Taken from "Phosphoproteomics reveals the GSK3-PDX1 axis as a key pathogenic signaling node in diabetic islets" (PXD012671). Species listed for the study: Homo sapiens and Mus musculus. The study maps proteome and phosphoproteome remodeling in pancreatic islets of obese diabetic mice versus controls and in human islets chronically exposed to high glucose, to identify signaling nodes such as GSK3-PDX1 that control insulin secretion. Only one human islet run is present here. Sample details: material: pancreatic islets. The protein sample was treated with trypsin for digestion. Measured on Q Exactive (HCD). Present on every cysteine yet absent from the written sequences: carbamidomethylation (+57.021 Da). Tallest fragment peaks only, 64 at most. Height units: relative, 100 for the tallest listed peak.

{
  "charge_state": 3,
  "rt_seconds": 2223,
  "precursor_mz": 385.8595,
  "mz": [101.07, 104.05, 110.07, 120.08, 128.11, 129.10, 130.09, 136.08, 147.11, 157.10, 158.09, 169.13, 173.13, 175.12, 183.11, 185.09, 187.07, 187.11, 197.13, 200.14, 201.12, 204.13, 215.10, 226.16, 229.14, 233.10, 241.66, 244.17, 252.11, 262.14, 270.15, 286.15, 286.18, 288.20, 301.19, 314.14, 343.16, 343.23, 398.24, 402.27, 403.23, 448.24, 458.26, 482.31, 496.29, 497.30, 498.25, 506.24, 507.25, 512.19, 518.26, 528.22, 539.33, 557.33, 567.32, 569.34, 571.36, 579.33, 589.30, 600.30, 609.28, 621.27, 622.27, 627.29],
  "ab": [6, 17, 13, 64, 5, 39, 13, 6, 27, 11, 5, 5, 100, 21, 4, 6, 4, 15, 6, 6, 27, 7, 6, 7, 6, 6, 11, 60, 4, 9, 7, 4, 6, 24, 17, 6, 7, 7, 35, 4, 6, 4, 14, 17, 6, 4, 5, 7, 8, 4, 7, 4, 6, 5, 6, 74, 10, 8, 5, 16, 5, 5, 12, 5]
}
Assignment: MEGGHFVPPGK (prob. 99%)
Molecular formula: C52H78N14O14S | Bond coverage: 6 of 10 | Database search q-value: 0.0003 | Organism: Homo sapiens | Measured neutral mass: 1154.557 Da | Order taken from the database: M1-E2, G3-H5, F6-V7
Peak labels:
mz,ion
104.05,Imm-M
110.07,Imm-H
120.08,Imm-F
129.10,y1-H2O
130.09,y1-NH3
147.11,y1
187.11,y2-NH3
204.13,y2
233.10,a2
252.11,GGH internal
301.19,y3
398.24,y4
448.24,y9++
512.19,b5
Probable co-eluting peptide: AKGEVDVDVPK/3 at m/z 386.21, with b2 200.14, y2 244.17, y3 343.23, y4 458.26, y5 557.33, b6 600.30